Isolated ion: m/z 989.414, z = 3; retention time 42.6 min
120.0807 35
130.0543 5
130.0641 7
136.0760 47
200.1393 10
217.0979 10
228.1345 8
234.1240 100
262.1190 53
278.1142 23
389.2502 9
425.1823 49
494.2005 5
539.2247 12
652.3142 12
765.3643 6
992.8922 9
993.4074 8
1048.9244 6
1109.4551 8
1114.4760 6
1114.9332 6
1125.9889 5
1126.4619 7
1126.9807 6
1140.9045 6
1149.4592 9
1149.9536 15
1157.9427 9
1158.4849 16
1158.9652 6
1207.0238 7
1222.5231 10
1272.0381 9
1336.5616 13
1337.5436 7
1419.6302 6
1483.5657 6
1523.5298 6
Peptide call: NFYNISNENGDNTFNNNNN[Deamidated]NM[Oxidation]DNKK (confidence 30%) / NFYNISNENGDNTFNN[Deamidated]NNNNM[Oxidation]DNKK (confidence 15%) / NFYNISNENGDNTFNNN[Deamidated]NNNM[Oxidation]DNKK (confidence 15%) / NFYNISNENGDNTFNNNN[Deamidated]NNM[Oxidation]DNKK (confidence 15%)
The doubt is over which residue is modified.
Precursor neutral mass: 2965.220 Da
Assignments (first sequence): 120.0807 -> imm F, 136.0760 -> imm Y, 200.1393 -> internal NI-CO, 228.1345 -> internal NI, 234.1240 -> a2, 262.1190 -> b2, 278.1142 -> internal YN, 389.2502 -> y3, 425.1823 -> b3, 539.2247 -> b4, 652.3142 -> b5, 765.3643 -> y6, 992.8922 -> y17^2+, 1048.9244 -> y18-NH3^2+, 1149.4592 -> y20-NH3^2+, 1149.9536 -> y20-NH3^2+ M+1, 1157.9427 -> y20^2+, 1222.5231 -> y10, 1336.5616 -> y11, 1419.6302 -> y12-CH4SO

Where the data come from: Species of origin: Plasmodium falciparum 3D7. Peptides were generated by digestion with trypsin. Instrument and fragmentation method: Orbitrap Fusion Lumos, HCD.